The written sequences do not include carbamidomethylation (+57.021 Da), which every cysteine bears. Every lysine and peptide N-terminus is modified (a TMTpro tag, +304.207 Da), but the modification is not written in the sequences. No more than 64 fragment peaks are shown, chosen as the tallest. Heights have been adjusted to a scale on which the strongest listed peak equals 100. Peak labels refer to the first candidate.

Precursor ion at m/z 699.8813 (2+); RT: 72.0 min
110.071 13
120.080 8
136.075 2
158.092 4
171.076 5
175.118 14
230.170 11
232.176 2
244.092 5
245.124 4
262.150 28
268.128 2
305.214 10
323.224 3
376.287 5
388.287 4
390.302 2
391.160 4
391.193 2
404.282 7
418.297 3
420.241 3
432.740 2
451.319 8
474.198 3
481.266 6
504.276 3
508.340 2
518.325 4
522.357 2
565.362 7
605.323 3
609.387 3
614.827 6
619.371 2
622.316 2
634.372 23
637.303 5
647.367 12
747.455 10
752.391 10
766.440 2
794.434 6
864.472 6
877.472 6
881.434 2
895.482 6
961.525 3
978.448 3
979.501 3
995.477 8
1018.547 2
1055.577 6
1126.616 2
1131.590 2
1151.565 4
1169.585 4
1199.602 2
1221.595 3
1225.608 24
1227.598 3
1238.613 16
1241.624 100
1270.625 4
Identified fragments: imm. F = 120.080, y1-NH3 = 158.092, y1 = 175.118, y2-NH3 = 245.124, y2 = 262.150, whole tag = 305.214, a1 = 376.287, NEF internal = 391.160, y3 = 391.193, b1 = 404.282, y4 = 504.276, b2 = 518.325, y5 = 605.323, a3 = 619.371, b3 = 647.367, y6 = 752.391, a4 = 766.440, b4 = 794.434, b5-H2O = 877.472, y7 = 881.434, b5 = 895.482, y8-NH3 = 978.448, y8 = 995.477
Interpretation: VNEFTLESR 0.99
Modified residues: only the fixed ones
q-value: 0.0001
Source protein: Synaptopodin (Synpo, Q8CC35)
Residues whose order the peaks leave open: none
Probably co-isolated: LTDIHGNALQYNK, charge 3, m/z 699.06; its peaks: y1 = 451.319, y2 = 565.362, b3 = 634.372, b4 = 747.455, b7 = 1055.577, b8 = 1126.616

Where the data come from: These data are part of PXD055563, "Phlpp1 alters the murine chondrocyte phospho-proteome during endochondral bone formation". The origin of the sample is Mus musculus. The sample: material: chondrocytes; extract: total protein (unenriched); fraction: 11. Cleavage enzyme: trypsin. Spectra were acquired on Orbitrap Fusion Lumos.